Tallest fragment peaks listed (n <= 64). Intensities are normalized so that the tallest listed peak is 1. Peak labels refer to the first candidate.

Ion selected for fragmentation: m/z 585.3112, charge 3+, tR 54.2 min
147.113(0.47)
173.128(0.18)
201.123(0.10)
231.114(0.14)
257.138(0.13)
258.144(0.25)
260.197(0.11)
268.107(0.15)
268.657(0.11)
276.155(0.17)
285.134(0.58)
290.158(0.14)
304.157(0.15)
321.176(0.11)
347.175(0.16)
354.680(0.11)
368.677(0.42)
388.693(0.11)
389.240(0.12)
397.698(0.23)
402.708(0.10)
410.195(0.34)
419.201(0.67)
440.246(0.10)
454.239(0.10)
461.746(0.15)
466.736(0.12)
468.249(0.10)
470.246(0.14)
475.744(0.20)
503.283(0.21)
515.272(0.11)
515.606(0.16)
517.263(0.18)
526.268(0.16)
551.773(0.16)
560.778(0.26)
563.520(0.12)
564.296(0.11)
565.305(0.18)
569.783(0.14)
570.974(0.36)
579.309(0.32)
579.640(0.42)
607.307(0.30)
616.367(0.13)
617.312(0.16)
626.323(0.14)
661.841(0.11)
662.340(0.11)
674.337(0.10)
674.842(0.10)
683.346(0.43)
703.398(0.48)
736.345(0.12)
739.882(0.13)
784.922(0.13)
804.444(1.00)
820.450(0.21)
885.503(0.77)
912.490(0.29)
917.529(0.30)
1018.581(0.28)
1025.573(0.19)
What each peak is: 147.11 (y1 +K), 276.16 (y2 +E), 389.24 (y3 +L), 503.28 (y4 +N), 616.37 (y5 +L), 703.40 (y6 +S), 804.44 (y7 +T), 917.53 (y8 +L), 1018.58 (y9 +T), 784.92 (y13(2+)), 470.25 (b4), 607.31 (b5 +H), 304.16 (b5(2+)), 736.35 (b6 +E), 368.68 (b6(2+)), 419.20 (b7(2+) +T), 475.74 (b8(2+) +L), 526.27 (b9(2+) +T), 569.78 (b10(2+) +S), 626.32 (b11(2+) +L), 683.35 (b12(2+) +N), 739.88 (b13(2+) +L), 258.14 (y2-18), 565.31 (y10-18(2+)), 410.20 (b7-18(2+)), 466.74 (b8-18(2+)), 517.26 (b9-18(2+)), 560.78 (b10-18(2+)), 674.34 (b12-18(2+)), 579.31 (precursor-18(3+)), 579.64 (precursor-17(3+)), 173.13 (int. SL-28), 201.12 (int. SL), 674.84 (b12-18(2+) isotope)
Best match: [Carbamyl]-AAQRHETLTSLNLEK, secure
PTMs: carbamylation on the N-terminus; Formula: C73H124N24O26; Mass error: -0.1 ppm; Matched intensity: 62%; Protein's organism: Homo sapiens; Neutral mass: 1752.912 Da

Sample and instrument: The origin of the sample is Homo sapiens. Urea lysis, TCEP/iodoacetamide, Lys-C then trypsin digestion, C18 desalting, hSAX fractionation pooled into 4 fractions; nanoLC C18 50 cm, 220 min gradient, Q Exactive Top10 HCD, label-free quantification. Recorded for this sample: strain: NB4; material: cells; medium: RPMI-1640; method: label-free nanoLC-MS/MS, Q Exactive, Top10 HCD. enzyme=trypsin. Precursor fragmentation: HCD.